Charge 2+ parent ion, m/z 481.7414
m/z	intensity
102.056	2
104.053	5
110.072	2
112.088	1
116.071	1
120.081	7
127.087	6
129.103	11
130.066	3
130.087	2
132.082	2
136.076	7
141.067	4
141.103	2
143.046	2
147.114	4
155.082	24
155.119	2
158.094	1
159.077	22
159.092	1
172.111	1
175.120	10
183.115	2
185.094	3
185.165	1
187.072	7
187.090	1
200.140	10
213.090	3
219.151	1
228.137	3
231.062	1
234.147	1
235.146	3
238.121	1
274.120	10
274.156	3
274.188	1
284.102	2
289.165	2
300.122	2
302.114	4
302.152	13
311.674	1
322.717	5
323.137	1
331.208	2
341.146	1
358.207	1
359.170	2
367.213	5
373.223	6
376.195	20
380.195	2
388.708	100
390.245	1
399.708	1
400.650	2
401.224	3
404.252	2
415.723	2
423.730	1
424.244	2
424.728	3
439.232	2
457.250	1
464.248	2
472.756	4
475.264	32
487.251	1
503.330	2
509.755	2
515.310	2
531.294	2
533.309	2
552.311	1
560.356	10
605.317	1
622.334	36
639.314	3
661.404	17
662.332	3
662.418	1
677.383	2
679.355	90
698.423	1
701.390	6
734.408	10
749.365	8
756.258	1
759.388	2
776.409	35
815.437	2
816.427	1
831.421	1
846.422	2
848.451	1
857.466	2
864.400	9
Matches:
* DAPGFVSNR | confident
Mods: none | Theoretical neutral mass: 961.4617 Da | Share of listed intensity explained: 64% | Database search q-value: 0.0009 | Observed mass: 961.468 Da | Peptide ends: one end was not made by the enzyme
Ion assignments: immonium R-NH3 (112.088) | immonium F (120.081) | int. PG-CO (127.087) | int. PG (155.082) | y1-NH3 (158.094) | a2 (159.077) | y1 (175.120) | b2 (187.072) | y2 (289.165) | int. PGF (302.152) | y5²⁺ (311.674) | b4-H2O (323.137) | b4 (341.146) | y3-NH3 (359.170) | y3 (376.195) | y7-NH3²⁺ (380.195) | y7²⁺ (388.708) | y4-H2O (457.250) | y4 (475.264) | y5 (622.334) | y6-NH3 (662.332) | y6 (679.355) | y7-NH3 (759.388) | y7 (776.409)

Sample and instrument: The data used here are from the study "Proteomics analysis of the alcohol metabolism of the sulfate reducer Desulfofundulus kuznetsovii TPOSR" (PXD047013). The sample originates from Desulfofundulus sp. TPOSR. The sample: strain: TPOSR (DSM 110707); genome: GCF_011393055.1; material: cells; treatment: methanol (20 mM) as electron donor; time: mid-exponential phase. The protease here was trypsin. Which instrument and fragmentation? Orbitrap Exploris 480 and HCD.